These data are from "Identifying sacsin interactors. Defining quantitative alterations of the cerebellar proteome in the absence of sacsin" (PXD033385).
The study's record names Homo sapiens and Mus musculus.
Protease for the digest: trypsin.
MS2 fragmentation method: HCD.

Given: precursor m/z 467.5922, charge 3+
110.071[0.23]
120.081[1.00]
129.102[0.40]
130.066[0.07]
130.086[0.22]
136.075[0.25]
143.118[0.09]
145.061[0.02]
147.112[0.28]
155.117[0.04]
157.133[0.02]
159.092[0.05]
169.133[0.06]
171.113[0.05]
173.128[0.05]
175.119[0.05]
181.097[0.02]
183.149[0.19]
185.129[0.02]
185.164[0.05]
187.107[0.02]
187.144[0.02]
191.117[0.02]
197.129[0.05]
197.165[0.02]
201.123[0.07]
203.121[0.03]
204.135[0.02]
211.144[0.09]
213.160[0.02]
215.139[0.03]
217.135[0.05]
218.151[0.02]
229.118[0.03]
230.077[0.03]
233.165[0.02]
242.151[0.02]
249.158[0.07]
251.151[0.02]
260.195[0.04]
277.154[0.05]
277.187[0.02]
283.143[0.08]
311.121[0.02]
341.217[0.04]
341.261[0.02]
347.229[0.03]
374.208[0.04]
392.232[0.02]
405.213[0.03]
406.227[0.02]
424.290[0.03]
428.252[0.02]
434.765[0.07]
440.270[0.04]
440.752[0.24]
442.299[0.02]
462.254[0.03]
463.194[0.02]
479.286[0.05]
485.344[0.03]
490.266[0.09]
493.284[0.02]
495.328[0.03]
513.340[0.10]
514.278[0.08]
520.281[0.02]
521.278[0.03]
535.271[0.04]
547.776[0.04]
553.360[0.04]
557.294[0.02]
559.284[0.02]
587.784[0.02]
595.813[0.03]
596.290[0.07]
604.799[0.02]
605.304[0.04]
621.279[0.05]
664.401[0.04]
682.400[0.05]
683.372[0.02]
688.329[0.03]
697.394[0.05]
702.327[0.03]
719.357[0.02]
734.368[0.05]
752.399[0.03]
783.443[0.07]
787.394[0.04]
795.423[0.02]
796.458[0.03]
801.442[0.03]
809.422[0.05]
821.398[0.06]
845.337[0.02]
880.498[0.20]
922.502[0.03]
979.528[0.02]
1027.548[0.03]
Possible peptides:
- PLYFPTELHRK - 99%
PTMs: none
Calculated mass: 1399.7612 Da
Intensity explained: 58%
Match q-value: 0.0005
Source protein: Heme oxygenase 2 (Hmox2, O70252)
Organism: Mus musculus
Observed mass: 1399.755 Da
Stretches of unproven order: P1-L2, H9-R10
Explained peaks:
m/z 110.071: Imm-H
m/z 120.081: Imm-F
m/z 129.102: y1-H2O
m/z 130.086: y1-NH3
m/z 136.075: Imm-Y
m/z 147.112: y1
m/z 183.149: a2
m/z 211.144: b2
m/z 249.158: internal-LY-CO
m/z 251.151: internal-LH
m/z 277.154: internal-LY
m/z 277.187: y4^2
m/z 374.208: b3
m/z 392.232: y6^2
m/z 440.270: y3
m/z 440.752: y7^2
m/z 493.284: a4
m/z 514.278: y8^2
m/z 521.278: b4
m/z 553.360: y4
m/z 595.813: y9^2
m/z 664.401: y5-H2O
m/z 682.400: y5
m/z 783.443: y6
m/z 880.498: y7
m/z 1027.548: y8